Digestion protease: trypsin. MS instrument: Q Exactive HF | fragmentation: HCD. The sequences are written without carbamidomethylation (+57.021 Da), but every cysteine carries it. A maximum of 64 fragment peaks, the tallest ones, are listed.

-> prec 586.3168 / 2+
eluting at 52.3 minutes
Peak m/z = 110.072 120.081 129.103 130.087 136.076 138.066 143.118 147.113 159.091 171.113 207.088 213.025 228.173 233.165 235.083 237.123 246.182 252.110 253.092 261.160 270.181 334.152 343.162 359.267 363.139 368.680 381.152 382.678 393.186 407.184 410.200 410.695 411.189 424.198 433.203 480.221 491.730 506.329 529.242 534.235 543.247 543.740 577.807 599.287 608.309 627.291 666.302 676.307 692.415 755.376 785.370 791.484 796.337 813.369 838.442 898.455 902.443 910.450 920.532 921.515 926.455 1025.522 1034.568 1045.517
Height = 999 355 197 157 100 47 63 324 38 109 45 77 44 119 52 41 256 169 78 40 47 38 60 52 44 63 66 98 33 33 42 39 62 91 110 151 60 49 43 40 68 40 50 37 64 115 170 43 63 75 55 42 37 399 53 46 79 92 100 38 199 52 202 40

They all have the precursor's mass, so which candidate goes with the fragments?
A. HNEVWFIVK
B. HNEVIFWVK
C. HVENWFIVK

HNEVWFIVK (A).

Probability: 99%
Labelled peaks: y1 at 147.113; y2 at 246.182; y3 at 359.267; y5 at 692.415; y6 at 791.484; y7 at 920.532; y8 at 1034.568; b2 at 252.110; b3 at 381.152; b4 at 480.221; b5 at 666.302; b6 at 813.369; b6^2 at 407.184; b7 at 926.455; b8 at 1025.522; y1-H2O at 129.103; y1-NH3 at 130.087; y2-H2O at 228.173; b2-NH3 at 235.083; b3-H2O at 363.139; b6-NH3 at 796.337; a6 at 785.370; a7 at 898.455; precursor-NH3^2 at 577.807; internal-FI-CO at 233.165; internal-FI at 261.160; internal-NEV at 343.162; internal-NEVW at 529.242; Imm-H at 110.072; Imm-F at 120.081; Imm-W at 159.091